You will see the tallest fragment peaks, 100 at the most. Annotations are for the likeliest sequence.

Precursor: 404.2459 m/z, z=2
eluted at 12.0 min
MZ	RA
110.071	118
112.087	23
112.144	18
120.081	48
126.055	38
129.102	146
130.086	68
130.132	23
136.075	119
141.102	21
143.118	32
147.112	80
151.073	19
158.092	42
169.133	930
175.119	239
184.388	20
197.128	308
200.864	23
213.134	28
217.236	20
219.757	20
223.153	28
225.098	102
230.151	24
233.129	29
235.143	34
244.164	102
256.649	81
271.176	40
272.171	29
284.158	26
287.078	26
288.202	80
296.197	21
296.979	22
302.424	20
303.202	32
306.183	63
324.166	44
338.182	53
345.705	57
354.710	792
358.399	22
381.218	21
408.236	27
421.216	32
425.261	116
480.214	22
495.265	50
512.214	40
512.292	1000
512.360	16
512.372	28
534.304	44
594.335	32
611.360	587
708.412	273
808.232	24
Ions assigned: 175.119 = y1; 288.202 = y2; 425.261 = y3; 512.292 = y4; 256.649 = y4²⁺; 611.360 = y5; 306.183 = y5²⁺; 708.412 = y6; 354.710 = y6²⁺; 197.128 = b2; 296.197 = b3; 158.092 = y1-NH3; 271.176 = y2-NH3; 408.236 = y3-NH3; 495.265 = y4-NH3; 594.335 = y5-NH3; 345.705 = y6-H2O²⁺; 169.133 = a2; 225.098 = internal SH; 284.158 = internal PVS; 324.166 = internal VSH; 338.182 = internal SHI; 421.216 = internal PVSH; 534.304 = internal PVSHI; 110.071 = imm(H); 112.087 = imm(R-NH3)
Interpretation: VPVSHIR [confident]
PTMs: none | Elemental formula: C36H62N12O9 | Precursor error: +1.2 ppm | Share of listed intensity explained: 81% | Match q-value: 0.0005 | Precursor neutral mass: 806.477 Da | Residues whose order the peaks leave open: none

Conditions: Digestion was done with trypsin. Acquisition details: instrument Q Exactive, fragmentation HCD.